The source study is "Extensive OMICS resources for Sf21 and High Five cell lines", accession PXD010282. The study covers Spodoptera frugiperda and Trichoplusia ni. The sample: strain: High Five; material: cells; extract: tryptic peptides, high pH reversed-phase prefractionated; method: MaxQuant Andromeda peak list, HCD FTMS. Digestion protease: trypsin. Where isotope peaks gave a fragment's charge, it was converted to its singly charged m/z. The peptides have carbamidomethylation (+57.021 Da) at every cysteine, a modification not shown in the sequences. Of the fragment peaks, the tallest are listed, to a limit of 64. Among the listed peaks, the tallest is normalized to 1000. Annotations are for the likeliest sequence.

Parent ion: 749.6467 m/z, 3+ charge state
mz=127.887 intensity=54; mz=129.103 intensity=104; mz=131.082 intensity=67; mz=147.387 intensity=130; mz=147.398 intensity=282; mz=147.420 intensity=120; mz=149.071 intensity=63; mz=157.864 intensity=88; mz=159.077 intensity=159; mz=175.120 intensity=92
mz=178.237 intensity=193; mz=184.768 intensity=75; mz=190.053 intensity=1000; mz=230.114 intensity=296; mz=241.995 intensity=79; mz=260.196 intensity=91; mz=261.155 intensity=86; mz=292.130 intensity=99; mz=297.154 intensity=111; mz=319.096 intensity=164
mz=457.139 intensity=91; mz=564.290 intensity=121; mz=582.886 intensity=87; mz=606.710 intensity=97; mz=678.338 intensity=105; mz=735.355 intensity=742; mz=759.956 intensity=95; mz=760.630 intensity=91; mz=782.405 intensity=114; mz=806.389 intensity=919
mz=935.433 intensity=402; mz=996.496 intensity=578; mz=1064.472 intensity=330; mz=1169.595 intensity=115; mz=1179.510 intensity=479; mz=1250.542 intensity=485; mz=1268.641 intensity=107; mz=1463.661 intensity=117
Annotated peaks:
y1 175.12
b1 190.05
int YQ 292.13
b2 319.10
y4 564.29
y5 678.34
y6 735.36
y7 806.39
y8 935.43
y9 1064.47
y10 1179.51
y11 1250.54
y14 1463.66
Putative peptide: [Acetyl]-M[Oxidation]ESSYQGGVADEEAGNNFQR
Conf.: almost certain, 99%
Theoretical neutral mass: 2245.9182 Da
Explained intensity: 60%
Bonds covered: 12 of 19
Source protein: Syntaxin-7 (LOC113505867, A0A7E5WVJ2)
Location: 1-20
Protein's organism: Trichoplusia ni